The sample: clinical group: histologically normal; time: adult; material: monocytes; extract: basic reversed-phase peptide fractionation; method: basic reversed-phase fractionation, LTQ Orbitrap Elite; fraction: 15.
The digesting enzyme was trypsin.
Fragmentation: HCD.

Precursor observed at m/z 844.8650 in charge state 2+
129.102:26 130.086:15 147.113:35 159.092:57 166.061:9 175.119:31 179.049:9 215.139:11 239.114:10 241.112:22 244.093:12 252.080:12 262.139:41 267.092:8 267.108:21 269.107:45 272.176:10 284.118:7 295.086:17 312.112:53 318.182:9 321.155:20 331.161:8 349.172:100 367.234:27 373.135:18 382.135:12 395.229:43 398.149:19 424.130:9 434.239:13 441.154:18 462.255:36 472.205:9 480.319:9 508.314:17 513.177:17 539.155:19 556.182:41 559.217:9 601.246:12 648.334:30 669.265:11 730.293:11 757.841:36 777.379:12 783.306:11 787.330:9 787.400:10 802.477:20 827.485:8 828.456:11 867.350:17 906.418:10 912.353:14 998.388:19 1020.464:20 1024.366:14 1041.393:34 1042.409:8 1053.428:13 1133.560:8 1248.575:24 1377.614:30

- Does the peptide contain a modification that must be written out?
  Yes, the peptide carries carbamylation on the N-terminus.

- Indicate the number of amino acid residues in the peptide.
  It contains 13 residues.

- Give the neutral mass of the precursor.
  Applying (m/z − 1.00728) × 2 yields 1687.715 Da.

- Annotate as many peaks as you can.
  [(147.113, "y1"), (262.139, "y2"), (349.172, "y3"), (462.255, "y4"), (648.334, "y5"), (777.379, "y6"), (906.418, "y7"), (1020.464, "y8"), (1248.575, "y10"), (1377.614, "y11"), (757.841, "y12++"), (312.112, "b2"), (441.154, "b3"), (556.182, "b4"), (669.265, "b5"), (783.306, "b6"), (912.353, "b7"), (1041.393, "b8"), (129.102, "y1-H2O"), (130.086, "y1-NH3"), (331.161, "y3-H2O"), (1024.366, "b8-NH3"), (284.118, "a2"), (239.114, "internal HE-CO"), (244.093, "internal NE"), (267.108, "internal HE"), (373.135, "internal NEE"), (382.135, "internal HED"), (472.205, "internal EDIN"), (559.217, "internal NEEW"), (159.092, "W immonium")]

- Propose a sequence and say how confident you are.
  * [Carbamyl]-MHEDINEEWISDK: 0.99

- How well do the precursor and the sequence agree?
  Calc. m/z 844.8647, error +0.4 ppm.

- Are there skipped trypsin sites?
  No missed cleavages.